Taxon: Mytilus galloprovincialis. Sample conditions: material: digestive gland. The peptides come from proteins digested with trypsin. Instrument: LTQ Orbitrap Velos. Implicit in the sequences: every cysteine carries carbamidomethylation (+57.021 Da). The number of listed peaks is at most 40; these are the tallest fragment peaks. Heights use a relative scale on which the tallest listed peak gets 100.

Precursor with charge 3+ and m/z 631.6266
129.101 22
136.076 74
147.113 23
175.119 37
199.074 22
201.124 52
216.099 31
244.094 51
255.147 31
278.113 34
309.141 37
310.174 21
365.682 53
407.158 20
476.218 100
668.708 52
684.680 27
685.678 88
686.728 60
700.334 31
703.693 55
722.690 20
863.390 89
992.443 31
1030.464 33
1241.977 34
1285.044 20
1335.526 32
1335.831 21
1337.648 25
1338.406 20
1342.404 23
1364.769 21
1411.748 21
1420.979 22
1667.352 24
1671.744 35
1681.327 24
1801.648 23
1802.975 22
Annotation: 147.113 -> y1, 310.174 -> y2, 700.334 -> y5, 863.390 -> y6, 992.443 -> y7, 1030.464 -> b9, 129.101 -> y1-18, 407.158 -> internal EYN, 136.076 -> imm Y
Potential peptides: {"KQADITDEEYNEFYK": "90%"}
Modified residues: none | Elemental formula: C84H121N19O31 | Calculated mass: 1891.8476 Da | Share of listed intensity explained: 24% | Source protein: Heat shock protein 90kDa beta (MGAL_10B062315, A0A8B6H283) | Taxon: Mytilus galloprovincialis